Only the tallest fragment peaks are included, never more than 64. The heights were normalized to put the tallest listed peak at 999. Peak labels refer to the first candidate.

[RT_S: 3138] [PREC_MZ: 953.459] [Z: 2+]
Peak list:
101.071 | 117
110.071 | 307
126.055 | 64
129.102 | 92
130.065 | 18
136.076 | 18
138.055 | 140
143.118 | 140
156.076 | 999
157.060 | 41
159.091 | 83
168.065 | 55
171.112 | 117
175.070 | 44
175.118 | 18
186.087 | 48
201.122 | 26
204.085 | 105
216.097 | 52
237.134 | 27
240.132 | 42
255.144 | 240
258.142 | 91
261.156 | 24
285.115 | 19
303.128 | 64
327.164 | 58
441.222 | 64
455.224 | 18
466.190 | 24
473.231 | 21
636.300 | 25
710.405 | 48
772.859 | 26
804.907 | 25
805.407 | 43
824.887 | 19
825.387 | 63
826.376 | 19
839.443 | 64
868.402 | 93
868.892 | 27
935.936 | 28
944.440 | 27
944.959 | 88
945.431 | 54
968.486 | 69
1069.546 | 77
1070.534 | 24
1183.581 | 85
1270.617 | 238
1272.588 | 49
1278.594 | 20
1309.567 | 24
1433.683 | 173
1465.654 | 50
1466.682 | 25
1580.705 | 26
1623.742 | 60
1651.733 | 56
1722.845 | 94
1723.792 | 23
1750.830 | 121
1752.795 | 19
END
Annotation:
* 101.071 = immonium Q
* 110.071 = immonium H
* 136.076 = immonium Y
* 143.118 = a2
* 156.076 = y1
* 157.060 = internal SS-H2O
* 159.091 = immonium W
* 171.112 = b2
* 175.070 = internal SS
* 201.122 = internal IS
* 216.097 = internal SQ
* 237.134 = y2-H2O
* 240.132 = b3-H2O
* 255.144 = y2
* 258.142 = b3
* 303.128 = internal SSQ
* 327.164 = b4-H2O
* 441.222 = y3
* 455.224 = b5-H2O
* 466.190 = internal SSQY
* 473.231 = b5
* 636.300 = b6
* 710.405 = y5
* 772.859 = y12-NH3(2+)
* 824.887 = y13(2+)
* 826.376 = b14(2+)
* 839.443 = y6
* 868.402 = y14(2+)
* 944.440 = precursor-H2O(2+)
* 944.959 = precursor-NH3(2+)
* 968.486 = y7
* 1069.546 = y8
* 1183.581 = y9
* 1270.617 = y10
* 1433.683 = y11
* 1722.845 = a15
* 1750.830 = b15
Possible sequences: {"GISSQYSNTEERLWVH": 0.99}
Calculated mass: 1904.9017 Da
Share of listed intensity explained: 76%
Bonds covered: 12 of 15
Protein match: Semenogelin-1 (SEMG1, P04279)
Protein's organism: Homo sapiens
Stretches of unproven order: G1-I2, S4-Q5, R12-L13

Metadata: Species of origin: Homo sapiens. Dissociation method: HCD.